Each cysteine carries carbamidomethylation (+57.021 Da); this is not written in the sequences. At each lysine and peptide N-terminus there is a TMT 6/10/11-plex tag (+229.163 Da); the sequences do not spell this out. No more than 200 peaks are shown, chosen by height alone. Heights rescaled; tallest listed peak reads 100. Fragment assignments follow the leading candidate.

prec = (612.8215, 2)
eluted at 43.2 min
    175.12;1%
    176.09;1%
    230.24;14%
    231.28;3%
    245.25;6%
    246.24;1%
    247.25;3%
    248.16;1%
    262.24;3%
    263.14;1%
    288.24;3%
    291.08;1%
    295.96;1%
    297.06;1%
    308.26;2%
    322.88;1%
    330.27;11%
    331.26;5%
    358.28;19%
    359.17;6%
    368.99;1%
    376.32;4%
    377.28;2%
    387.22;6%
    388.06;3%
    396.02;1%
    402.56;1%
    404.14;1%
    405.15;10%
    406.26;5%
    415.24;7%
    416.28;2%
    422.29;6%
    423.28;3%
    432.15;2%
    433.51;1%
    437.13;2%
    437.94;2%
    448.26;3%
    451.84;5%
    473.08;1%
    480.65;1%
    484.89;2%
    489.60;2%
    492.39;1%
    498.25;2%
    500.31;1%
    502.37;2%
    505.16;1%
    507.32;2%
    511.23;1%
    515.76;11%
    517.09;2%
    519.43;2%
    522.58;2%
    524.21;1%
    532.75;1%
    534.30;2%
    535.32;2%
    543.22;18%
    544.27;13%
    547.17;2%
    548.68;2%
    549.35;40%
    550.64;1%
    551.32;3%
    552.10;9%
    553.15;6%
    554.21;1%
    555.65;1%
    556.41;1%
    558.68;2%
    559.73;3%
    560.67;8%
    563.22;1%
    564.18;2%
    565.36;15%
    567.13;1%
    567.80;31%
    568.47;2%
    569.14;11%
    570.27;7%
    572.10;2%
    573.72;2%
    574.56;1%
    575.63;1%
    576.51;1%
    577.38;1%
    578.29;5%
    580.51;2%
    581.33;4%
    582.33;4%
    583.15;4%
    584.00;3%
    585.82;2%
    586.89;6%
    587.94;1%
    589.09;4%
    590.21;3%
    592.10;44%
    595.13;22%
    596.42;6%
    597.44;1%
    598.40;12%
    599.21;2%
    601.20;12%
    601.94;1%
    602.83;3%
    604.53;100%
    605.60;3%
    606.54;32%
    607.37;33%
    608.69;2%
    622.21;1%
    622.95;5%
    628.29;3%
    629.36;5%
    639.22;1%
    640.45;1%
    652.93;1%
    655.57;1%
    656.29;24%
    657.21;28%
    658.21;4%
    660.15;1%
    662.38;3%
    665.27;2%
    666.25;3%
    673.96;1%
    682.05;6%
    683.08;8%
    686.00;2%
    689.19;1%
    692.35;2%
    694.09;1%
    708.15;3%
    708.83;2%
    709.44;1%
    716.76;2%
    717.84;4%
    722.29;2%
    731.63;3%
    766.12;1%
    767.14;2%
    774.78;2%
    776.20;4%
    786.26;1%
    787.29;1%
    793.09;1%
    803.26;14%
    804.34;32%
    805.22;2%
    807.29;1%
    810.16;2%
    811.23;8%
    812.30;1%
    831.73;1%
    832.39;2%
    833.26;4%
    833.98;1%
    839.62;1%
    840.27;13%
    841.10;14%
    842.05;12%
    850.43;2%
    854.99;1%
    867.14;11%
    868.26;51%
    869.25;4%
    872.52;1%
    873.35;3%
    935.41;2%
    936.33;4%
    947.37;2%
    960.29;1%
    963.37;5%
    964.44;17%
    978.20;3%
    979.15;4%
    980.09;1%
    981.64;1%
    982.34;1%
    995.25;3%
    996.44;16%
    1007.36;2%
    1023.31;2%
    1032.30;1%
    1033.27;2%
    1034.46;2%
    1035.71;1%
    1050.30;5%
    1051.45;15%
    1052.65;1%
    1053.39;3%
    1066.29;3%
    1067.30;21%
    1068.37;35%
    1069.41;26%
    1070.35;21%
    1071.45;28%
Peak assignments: 569.14 y4 | 867.14 y7 +GQI | 358.28 b1 +Q | 415.24 b2 +G | 543.22 b3 +Q | 656.29 b4 +I | 803.26 b5 +F | 963.37 b6 +C | 1050.30 b7 +S | 405.15 y3-NH3 | 552.10 y4-NH3 | 330.27 a1 | 387.22 a2 | 359.17 b1 isotope | 416.28 b2 isotope
What it could be:
1. QGQIFCSR, probability 99%
Mods: only the fixed ones; Formula: C49[13C]4H86N15[15N]O15S; Theoretical neutral mass: 1223.6284 Da; Mass error: +0.1 ppm; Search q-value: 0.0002; Species: Mus musculus; Measured neutral mass: 1223.628 Da

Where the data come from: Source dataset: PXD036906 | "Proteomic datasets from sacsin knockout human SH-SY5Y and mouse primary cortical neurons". The sample originates from Mus musculus. The peptides result from digestion with trypsin. Ions fragmented via CID. Low-resolution MS/MS; allow 0.5 m/z on fragment masses.